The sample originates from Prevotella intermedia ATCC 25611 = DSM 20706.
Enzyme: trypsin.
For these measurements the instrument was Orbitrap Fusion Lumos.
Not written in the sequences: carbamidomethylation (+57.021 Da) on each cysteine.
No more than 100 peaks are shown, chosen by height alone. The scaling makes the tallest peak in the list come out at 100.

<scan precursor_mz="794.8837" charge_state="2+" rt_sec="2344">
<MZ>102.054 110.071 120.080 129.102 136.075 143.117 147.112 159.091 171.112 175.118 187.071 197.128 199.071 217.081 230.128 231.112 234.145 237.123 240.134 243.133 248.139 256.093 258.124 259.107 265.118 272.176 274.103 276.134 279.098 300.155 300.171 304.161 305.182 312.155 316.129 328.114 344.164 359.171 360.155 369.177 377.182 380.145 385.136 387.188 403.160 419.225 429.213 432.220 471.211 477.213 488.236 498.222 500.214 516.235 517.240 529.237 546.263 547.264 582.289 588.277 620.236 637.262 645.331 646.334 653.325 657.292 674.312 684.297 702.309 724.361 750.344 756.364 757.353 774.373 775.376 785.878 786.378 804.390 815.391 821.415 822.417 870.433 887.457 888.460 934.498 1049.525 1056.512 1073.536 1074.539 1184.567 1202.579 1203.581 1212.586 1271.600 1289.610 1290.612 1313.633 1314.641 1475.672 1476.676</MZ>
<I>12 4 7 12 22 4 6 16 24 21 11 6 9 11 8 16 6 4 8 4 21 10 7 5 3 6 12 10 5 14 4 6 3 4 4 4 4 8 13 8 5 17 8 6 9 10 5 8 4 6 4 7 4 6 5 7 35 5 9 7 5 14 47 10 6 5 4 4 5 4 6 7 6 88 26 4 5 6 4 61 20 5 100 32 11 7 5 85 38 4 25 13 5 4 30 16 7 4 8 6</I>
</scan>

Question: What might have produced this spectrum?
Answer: LGESEWLEVNQER
Estimated confidence: high

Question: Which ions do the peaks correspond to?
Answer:
| m/z | ion |
|---|---|
| 175.118 | y1 |
| 304.161 | y2 |
| 432.220 | y3 |
| 546.263 | y4 |
| 645.331 | y5 |
| 774.373 | y6 |
| 887.457 | y7 |
| 1073.536 | y8 |
| 1202.579 | y9 |
| 1289.610 | y10 |
| 1475.672 | y12 |
| 171.112 | b2 |
| 300.155 | b3 |
| 387.188 | b4 |
| 702.309 | b6 |
| 815.391 | b7 |
| 529.237 | y4-NH3 |
| 756.364 | y6-H2O |
| 757.353 | y6-NH3 |
| 870.433 | y7-NH3 |
| 1056.512 | y8-NH3 |
| 1184.567 | y9-H2O |
| 1271.600 | y10-H2O |
| 369.177 | b4-H2O |
| 498.222 | b5-H2O |
| 684.297 | b6-H2O |
| 143.117 | a2 |
| 674.312 | a6 |
| 785.878 | parent-H2O(2+) |
| 187.071 | int GE |
| 199.071 | int ES-H2O |
| 217.081 | int ES |
| 243.133 | int LE |
| 256.093 | int GES-H2O |
| 272.176 | int WL-CO |
| 274.103 | int GES |
| 300.171 | int WL |
| 316.129 | int EW |
| 403.160 | int SEW |
| 429.213 | int EWL |
| 102.054 | imm. E |
| 159.091 | imm. W |
| 547.264 | y4 13C |
| 646.334 | y5 13C |
| 775.376 | y6 13C |
| 786.378 | parent-H2O(2+) 13C |
| 888.460 | y7 13C |
| 1074.539 | y8 13C |
| 1203.581 | y9 13C |
| 1290.612 | y10 13C |
| 1476.676 | y12 13C |
Further peaks fit a co-eluting peptide: QFTYDIPAAYNASK [z=2] - y1 147.112, y2 234.145, b2 276.134, y3 305.182, b3 377.182, y4 419.225, y5 582.289, y6 653.325, y7 724.361, y8 821.415, y9 934.498, y10 1049.525, y11 1212.586, y12 1313.633